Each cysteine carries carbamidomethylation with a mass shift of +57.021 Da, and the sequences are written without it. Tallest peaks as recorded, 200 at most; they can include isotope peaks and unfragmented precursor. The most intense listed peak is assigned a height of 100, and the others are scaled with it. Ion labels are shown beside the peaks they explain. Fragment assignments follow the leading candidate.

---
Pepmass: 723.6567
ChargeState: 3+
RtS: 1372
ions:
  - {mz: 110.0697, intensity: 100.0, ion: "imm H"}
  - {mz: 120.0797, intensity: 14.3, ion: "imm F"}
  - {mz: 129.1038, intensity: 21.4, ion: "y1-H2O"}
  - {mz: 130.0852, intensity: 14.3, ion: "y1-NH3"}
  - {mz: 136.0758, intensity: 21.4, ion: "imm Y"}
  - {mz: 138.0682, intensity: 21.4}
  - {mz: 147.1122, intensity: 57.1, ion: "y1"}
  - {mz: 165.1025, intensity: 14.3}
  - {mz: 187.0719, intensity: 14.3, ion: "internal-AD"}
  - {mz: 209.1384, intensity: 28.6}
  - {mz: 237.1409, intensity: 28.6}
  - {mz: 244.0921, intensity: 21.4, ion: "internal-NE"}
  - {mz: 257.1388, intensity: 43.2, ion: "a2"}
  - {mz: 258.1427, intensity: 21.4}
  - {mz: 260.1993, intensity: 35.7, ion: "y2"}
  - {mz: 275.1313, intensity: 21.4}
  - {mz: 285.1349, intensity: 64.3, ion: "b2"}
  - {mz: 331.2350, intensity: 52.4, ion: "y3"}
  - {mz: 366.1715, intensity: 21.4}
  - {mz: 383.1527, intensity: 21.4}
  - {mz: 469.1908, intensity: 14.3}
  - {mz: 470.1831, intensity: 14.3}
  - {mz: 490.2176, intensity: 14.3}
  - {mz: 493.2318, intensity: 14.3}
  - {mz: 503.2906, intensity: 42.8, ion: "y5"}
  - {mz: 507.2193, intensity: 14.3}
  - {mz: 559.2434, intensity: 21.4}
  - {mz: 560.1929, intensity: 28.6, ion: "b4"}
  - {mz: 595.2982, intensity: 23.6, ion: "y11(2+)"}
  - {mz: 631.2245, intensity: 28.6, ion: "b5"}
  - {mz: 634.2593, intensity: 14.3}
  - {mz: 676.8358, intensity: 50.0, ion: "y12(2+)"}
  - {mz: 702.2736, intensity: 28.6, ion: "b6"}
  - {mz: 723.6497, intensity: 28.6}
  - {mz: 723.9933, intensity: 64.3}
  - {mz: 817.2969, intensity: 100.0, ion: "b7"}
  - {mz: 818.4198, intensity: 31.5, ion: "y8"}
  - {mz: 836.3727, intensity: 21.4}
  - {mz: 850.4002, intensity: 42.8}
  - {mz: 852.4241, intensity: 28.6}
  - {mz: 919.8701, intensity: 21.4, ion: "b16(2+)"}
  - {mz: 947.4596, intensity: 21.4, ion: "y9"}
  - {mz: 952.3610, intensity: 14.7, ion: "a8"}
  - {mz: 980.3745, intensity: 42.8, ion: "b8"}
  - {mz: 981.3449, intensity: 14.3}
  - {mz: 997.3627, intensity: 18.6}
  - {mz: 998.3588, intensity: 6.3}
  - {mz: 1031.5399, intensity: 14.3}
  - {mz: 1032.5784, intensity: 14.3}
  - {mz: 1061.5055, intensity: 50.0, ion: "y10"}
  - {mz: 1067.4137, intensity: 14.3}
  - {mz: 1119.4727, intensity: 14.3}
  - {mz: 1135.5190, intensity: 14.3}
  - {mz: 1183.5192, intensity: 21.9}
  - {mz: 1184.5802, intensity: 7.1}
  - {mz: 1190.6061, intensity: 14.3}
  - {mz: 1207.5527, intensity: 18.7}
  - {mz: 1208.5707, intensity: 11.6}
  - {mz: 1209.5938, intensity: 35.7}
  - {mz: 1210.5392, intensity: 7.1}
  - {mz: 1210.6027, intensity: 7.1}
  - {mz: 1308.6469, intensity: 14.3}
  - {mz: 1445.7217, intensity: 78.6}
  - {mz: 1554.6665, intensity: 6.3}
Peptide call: HFDCAADYKNESEVGDALK (confidence 99%)
Error: +0.1 ppm; Matched intensity: 54%; Bonds covered: 13 of 18; From protein: NADP-dependent D-sorbitol-6-phosphate dehydrogenase-like (LOC101498878, A0A1S2YNN3); Protein's organism: Cicer arietinum

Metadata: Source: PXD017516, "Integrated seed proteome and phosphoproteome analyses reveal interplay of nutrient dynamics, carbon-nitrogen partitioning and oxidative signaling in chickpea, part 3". In terms of species, the sample is from Cicer arietinum. Experimental condition: material: seed; extract: TiO2 phosphopeptide enrichment. The proteins were cleaved with trypsin. For these measurements the instrument was TripleTOF 6600.